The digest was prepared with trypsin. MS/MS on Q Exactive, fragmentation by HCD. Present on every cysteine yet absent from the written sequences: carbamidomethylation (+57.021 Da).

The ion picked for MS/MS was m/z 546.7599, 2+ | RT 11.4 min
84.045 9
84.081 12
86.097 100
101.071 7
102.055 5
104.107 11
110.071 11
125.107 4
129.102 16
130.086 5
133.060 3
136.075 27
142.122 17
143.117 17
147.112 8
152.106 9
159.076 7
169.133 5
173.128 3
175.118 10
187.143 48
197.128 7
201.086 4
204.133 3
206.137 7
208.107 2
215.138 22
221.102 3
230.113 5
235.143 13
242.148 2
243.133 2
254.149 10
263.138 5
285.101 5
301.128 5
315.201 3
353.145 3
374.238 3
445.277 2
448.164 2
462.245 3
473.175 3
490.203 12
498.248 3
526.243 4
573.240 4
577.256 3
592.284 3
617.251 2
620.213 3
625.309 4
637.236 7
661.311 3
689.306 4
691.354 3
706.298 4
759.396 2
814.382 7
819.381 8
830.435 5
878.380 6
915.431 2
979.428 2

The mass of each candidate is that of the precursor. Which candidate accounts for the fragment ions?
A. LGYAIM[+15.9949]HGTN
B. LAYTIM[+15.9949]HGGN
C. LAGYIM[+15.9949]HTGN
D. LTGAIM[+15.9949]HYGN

(D)
Number of matched b and y ions: 2 for A, 2 for B, 3 for C and 7 for D.

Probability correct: 99%
What each peak is: y1 (133.06) | y3 (353.15) | y4 (490.20) | y5 (637.24) | y8 (878.38) | y9 (979.43) | b2 (215.14) | y4-NH3 (473.18) | y5-CH4SO (573.24) | y5-NH3 (620.21) | y8-CH4SO (814.38) | y9-CH4SO (915.43) | b2-H2O (197.13) | b3-H2O (254.15) | a2 (187.14) | internal-TG (159.08) | internal-TGA (230.11) | internal-GAI (242.15) | internal-M[+15.9949]H (285.10) | internal-HY (301.13) | internal-M[+15.9949]HY (448.16) | imm L/I (86.10) | imm H (110.07) | imm Y (136.08)